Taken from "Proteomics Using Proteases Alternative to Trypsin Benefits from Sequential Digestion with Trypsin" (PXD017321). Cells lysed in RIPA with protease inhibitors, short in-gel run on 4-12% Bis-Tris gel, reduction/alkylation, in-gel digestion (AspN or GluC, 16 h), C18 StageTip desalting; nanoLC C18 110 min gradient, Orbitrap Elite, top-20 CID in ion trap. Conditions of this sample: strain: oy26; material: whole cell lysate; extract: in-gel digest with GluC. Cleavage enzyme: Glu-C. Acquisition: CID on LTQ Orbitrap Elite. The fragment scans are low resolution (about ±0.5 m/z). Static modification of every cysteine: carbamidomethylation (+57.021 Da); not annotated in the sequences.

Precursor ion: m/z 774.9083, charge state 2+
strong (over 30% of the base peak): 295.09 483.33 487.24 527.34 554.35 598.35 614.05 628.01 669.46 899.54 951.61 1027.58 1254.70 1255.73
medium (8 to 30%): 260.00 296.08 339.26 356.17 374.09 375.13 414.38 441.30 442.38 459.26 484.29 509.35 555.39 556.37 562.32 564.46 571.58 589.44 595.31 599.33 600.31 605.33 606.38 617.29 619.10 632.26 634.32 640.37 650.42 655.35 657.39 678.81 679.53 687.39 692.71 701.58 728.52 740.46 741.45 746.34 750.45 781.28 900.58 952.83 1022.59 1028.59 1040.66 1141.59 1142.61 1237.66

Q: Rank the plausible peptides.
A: VDAKLAGIMQNIFE - confident, 99%

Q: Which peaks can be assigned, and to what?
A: b_12+ (1254.70), b_6+ (598.35), b_12+ isotope (1255.73), b_12++ (628.01), y_2+ (295.09), b_9+ (899.54), y_8+ (951.61), b_5+ (527.34), b_10+ (1027.58), b_7+ (655.35), y_5+ (650.42), b_11+ (1141.59), a_8+ (740.46), b_13++ (701.58), y_9+ (1022.59), b_5-H2O+ (509.35), b_9+ isotope (900.58), b_10+ isotope (1028.59), b_11+ isotope (1142.61), b_6+ isotope (599.33), y_11++ or y_5-H2O+ (632.26), b_8-H2O+ (750.45), y_6+ (781.28), b_12-NH3+ (1237.66), b_4+ (414.38)

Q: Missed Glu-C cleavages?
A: No, none.

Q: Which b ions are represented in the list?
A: b4, b5, b6, b7, b9, b10, b11, b12 and b13.

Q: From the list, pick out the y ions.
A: y2, y5, y6, y8 and y9.

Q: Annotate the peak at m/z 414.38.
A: The identity of the m/z 414.38 peak is b_4+: the first 4 residues (VDAK), charge 1+.